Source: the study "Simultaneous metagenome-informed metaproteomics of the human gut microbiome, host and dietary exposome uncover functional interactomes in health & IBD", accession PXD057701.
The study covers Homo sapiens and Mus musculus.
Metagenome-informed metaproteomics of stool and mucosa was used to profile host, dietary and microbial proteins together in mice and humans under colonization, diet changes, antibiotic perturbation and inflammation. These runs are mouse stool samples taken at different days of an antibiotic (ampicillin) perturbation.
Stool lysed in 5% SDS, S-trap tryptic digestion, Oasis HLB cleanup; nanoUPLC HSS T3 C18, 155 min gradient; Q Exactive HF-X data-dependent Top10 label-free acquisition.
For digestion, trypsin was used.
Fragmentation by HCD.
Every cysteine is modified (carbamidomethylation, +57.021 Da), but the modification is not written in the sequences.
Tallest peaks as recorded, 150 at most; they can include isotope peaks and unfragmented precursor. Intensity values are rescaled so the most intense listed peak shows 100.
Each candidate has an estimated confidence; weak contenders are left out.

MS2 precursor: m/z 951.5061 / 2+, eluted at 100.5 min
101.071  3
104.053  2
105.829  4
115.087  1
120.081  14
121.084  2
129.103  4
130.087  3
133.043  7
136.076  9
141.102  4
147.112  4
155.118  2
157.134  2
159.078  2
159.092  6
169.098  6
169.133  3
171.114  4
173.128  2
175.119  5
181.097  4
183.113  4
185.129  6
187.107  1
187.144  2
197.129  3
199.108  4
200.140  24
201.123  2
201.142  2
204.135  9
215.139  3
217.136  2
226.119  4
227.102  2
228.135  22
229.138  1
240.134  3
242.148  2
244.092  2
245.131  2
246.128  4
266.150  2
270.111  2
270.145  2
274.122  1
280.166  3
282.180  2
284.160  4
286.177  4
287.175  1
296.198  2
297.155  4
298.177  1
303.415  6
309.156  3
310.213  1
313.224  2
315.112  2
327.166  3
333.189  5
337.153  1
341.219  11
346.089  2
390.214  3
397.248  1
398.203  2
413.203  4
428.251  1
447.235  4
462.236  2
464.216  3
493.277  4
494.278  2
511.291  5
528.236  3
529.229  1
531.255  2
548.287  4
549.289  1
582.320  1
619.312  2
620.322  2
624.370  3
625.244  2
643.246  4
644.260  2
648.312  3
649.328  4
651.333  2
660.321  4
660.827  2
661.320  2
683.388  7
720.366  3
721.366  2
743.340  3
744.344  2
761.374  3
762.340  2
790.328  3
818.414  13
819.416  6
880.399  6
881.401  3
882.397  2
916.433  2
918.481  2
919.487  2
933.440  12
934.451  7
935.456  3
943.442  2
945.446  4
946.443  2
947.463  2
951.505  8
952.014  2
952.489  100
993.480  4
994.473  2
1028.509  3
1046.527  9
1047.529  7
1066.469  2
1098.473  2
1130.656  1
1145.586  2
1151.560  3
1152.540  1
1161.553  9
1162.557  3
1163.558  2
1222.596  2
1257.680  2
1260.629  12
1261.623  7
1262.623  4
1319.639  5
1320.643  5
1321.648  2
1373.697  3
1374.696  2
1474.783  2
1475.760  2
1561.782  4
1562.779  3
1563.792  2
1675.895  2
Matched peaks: 175.119: y1 +R, 333.189: y3 +GT, 462.236: y4 +E, 648.312: y5 +W, 818.414: y7 +GI, 933.440: y8 +N[Deamidated], 1046.527: y9 +I, 1161.553: y10 +D, 1260.629: y11 +V, 1373.697: y12 +I, 1561.782: y14 +ST, 228.135: b2 +NI, 341.219: b3 +L, 428.251: b4 +S, 1028.509: y9-H2O, 511.291: b5-H2O, 624.370: b6-H2O, 200.140: a2, 313.224: a3, 951.505: parent++, 159.092: immonium W, 201.142: a2 13C, 229.138: b2 13C, 819.416: y7 13C, 934.451: y8 13C, 935.456: y8 13C2, 952.014: parent++ 13C, 1047.529: y9 13C, 1162.557: y10 13C, 1163.558: y10 13C2, 1261.623: y11 13C, 1262.623: y11 13C2, 1374.696: y12 13C, 1562.779: y14 13C, 1563.792: y14 13C2
Best match: NILSTIVDIN[Deamidated]GIWEGTR
Confidence in the match: near certain
Mods: deamidation on N10; Elemental formula: C84H136N22O28; Precursor error: +4.3 ppm; Cleavages seen: 13 of 16; Protein: Pancreatic lipase-related protein 2 (Pnliprp2, P17892); Location: 272-288; Precursor neutral mass: 1900.998 Da; Order not shown by the fragments: N1-I2, G11-I12, G15-T16